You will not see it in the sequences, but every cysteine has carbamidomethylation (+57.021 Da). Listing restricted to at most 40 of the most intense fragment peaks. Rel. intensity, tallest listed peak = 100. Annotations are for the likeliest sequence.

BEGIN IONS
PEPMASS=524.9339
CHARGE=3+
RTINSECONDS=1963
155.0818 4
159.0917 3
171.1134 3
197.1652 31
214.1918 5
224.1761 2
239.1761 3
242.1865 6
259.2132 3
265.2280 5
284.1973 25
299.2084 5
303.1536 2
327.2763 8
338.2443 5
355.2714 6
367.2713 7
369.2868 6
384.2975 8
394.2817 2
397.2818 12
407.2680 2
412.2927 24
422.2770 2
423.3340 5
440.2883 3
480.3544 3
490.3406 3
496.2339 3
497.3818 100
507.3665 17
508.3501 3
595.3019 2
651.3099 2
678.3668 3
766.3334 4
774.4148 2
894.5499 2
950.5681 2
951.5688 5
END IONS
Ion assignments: [(766.3334, "y6"), (496.2339, "b4"), (595.3019, "b5"), (651.3099, "y5")]
Candidates, best first:
- HMNIVLVDAEEFR - 0.90
Modified residues: none; Neutral mass: 1571.780 Da; Order not fixed by the main ion series: H1-I4, L6-V7, A9-R13

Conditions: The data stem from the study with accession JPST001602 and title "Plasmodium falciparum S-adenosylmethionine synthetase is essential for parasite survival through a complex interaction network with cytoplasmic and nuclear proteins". Sample conditions: organism: Plasmodium falciparum; strain: NF54; extract: streptavidin pull-down of biotinylated proteins; method: nanoLC-MS/MS Orbitrap Exploris 480 DDA positive mode. Digestion enzyme: trypsin. Method used for fragmentation: HCD.